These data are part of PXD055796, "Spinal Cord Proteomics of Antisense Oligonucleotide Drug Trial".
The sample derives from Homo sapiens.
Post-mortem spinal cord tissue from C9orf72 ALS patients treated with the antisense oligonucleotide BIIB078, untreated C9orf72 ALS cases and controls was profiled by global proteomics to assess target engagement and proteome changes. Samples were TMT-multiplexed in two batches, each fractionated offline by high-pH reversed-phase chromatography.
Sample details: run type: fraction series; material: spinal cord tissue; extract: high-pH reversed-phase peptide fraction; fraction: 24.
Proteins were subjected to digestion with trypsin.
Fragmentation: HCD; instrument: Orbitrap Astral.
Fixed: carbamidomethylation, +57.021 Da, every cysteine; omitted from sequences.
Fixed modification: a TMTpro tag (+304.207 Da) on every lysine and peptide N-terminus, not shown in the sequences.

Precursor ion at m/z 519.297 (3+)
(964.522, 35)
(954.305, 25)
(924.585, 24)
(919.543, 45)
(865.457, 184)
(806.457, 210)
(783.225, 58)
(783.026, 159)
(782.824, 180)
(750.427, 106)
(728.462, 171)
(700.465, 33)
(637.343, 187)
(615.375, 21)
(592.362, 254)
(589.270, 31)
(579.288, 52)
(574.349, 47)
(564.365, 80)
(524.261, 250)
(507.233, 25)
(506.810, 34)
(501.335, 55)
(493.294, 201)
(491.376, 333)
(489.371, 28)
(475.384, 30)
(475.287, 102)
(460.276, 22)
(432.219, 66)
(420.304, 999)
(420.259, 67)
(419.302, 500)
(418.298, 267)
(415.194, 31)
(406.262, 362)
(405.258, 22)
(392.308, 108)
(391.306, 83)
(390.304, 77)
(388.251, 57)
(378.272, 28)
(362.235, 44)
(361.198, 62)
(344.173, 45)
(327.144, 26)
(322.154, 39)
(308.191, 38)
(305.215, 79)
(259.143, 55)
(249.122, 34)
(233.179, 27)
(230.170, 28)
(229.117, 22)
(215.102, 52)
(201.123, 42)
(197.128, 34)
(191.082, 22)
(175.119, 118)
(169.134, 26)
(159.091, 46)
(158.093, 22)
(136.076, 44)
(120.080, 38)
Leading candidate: TSVVDLLYWR
ID confidence: 99%
Modified residues: only the fixed ones
Intensity explained: 38%
Bond coverage: 9 of 9
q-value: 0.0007
Protein match: Reticulon-4 (RTN4, Q9NQC3)
Position in protein: 1003-1012
Precursor neutral mass: 1554.869 Da
Order taken from the database: none
Assigned peaks: [(136.076, "imm Y"), (158.093, "y1-NH3"), (159.091, "imm W"), (175.119, "y1"), (305.215, "whole tag"), (344.173, "y2-NH3"), (361.198, "y2"), (406.262, "b1"), (475.287, "b2-H2O"), (493.294, "b2"), (507.233, "y3-NH3"), (524.261, "y3"), (564.365, "a3"), (574.349, "b3-H2O"), (592.362, "b3"), (637.343, "y4"), (750.427, "y5"), (806.457, "b5"), (865.457, "y6"), (919.543, "b6"), (964.522, "y7")]